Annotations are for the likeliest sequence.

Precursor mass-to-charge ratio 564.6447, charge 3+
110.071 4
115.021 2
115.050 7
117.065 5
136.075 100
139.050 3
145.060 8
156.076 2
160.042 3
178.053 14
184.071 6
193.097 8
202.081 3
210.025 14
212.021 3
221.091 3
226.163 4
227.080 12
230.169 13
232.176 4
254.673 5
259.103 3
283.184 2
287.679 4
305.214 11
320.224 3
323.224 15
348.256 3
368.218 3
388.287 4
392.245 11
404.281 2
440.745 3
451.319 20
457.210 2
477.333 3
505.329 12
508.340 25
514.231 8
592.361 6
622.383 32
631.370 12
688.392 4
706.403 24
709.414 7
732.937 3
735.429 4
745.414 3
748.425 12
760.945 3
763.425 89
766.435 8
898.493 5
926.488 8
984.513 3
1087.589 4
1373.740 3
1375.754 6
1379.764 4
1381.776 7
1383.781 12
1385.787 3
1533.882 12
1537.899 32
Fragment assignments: internal GG at 115.050, internal SG-CO at 117.065, immonium Y at 136.075, internal SG at 145.060, internal SGG-H2O at 184.071, internal GY-CO at 193.097, internal SGG at 202.081, internal GY at 221.091, y1^2 at 226.163, y2^2 at 254.673, internal SGGG at 259.103, y3^2 at 283.184, intact tag at 305.214, b1 at 392.245, y1 at 451.319, a2 at 477.333, b2 at 505.329, y2 at 508.340, b3 at 592.361, y4 at 622.383, b4-H2O at 631.370, b5-H2O at 688.392, b5 at 706.403, y5 at 709.414, a6 at 735.429, b6-H2O at 745.414, y6-H2O at 748.425, b6 at 763.425, y6 at 766.435, a7 at 898.493, b7 at 926.488
Leading candidate: [TMTpro]-SISGGGYGSGGGK[TMTpro]
Reliability: 0.99
Modifications: a TMTpro tag on the N-terminus and a TMTpro tag on K13
Monoisotopic mass: 1690.9135 Da
Mass error: -0.8 ppm
Bond coverage: 11 of 12
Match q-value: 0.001
Species: Homo sapiens
Specificity: one end was not made by the enzyme
Order not fixed by the main ion series: none

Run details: This one is from Rattus norvegicus. Experimental condition: material: primary neurons. Protease: trypsin. Measurements were performed with Orbitrap Exploris 480 as the instrument. Processing: isotope clusters collapsed and converted to charge 1; other peaks left as measured.